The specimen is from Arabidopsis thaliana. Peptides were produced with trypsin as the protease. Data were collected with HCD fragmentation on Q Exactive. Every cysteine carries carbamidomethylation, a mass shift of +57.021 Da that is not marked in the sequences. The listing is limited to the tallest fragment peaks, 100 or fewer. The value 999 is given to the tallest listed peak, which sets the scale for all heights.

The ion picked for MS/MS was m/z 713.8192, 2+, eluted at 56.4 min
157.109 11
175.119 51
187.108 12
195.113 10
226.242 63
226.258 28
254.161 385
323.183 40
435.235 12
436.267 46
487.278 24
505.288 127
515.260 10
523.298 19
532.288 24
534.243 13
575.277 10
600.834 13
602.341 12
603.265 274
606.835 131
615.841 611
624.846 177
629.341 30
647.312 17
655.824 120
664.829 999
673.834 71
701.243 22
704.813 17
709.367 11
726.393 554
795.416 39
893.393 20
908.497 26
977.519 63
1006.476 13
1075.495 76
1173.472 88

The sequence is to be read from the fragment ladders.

The precursor m/z of 713.8192 at charge 2+ translates to a neutral mass of 1425.624 Da.

In the y series, reading runs from the C-terminus and begins at water plus a proton (19.018):
y1 175.119: +156.101 = R
y3 435.235: +260.116 = a gap that fits L/I + M(+15.99), or P + Y (order open)
y4 532.288: +97.053 = P
y5 629.341: +97.053 = P
y6 726.393: +97.052 = P
y7 893.393: +167.000 = S(+79.97)
y8 1006.476: +113.083 = L/I
y9 1173.472: +166.996 = S(+79.97)
Taking the last y ion from MH+ leaves 253.16 = a gap that fits P + R (order open)

b ions: N-terminus first, starting mass one proton (1.007):
b2 254.161: +253.154 = a gap that fits P + R (order open)
b ion 534.243: +280.082 = a stretch of undetermined residues
b ion 701.243: +167.000 = S(+79.97)

Result: {253.154}S(ph)LS(ph)PPP{260.116}R, incomplete where a mass is shown. Leu and Ile weigh the same, so both are written L.

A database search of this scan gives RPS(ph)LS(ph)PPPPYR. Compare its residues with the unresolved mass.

253.154 = RP (calculated 253.154)
260.116 = PY (calculated 260.116)
Calculated mass 1425.621 Da; observed 1425.624 Da.

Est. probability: 0.99
Labelled peaks: 175.119 = y1 | 435.235 = y3 | 532.288 = y4 | 629.341 = y5 | 726.393 = y6 | 893.393 = y7 | 1006.476 = y8 | 1173.472 = y9 | 254.161 = b2 | 534.243 = b4 | 701.243 = b5 | 157.109 = y1-H2O | 515.260 = y4-NH3 | 709.367 = y6-NH3 | 795.416 = y7-H3PO4 | 908.497 = y8-H3PO4 | 1075.495 = y9-H3PO4 | 323.183 = b3-H3PO4 | 436.267 = b4-H3PO4 | 603.265 = b5-H3PO4 | 664.829 = p-H3PO4^2+ | 704.813 = p-H2O^2+ | 195.113 = int. PP